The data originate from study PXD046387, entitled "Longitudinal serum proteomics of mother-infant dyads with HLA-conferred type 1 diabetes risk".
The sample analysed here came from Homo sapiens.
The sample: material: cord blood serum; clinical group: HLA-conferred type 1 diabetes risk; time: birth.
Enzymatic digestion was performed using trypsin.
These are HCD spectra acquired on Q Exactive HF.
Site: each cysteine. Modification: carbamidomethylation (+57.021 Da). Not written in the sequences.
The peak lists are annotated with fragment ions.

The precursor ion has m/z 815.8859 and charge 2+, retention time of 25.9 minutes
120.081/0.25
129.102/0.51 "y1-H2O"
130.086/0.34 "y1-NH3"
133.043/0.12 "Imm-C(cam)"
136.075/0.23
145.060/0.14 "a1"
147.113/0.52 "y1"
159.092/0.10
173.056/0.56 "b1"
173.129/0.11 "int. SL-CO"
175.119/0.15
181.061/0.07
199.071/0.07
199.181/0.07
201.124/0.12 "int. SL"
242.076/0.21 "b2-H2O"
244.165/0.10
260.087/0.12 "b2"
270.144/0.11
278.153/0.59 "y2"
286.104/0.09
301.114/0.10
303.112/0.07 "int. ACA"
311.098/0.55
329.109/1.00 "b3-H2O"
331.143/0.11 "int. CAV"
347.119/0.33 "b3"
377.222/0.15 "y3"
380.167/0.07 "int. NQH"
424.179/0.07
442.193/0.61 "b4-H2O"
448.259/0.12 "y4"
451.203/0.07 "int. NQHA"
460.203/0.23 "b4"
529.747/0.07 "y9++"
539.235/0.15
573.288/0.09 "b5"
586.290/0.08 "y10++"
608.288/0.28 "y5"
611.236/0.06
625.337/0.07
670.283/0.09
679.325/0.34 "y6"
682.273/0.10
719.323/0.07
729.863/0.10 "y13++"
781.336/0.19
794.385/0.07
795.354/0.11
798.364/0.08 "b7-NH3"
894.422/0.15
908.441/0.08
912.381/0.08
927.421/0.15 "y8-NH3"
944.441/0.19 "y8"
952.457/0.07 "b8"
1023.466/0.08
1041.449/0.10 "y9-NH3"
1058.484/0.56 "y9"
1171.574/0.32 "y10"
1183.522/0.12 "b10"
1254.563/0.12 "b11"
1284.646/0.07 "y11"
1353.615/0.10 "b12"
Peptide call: [Carbamyl]-ESSLLNQHACAVMK
Reliability: fairly high, 90%
Also possible: -
Share of listed intensity explained: 73%
Cleavages seen: 12 of 13
From protein: Alpha-fetoprotein (AFP, P02771)
Protein's organism: Homo sapiens
Stretches of unproven order: Q7-H8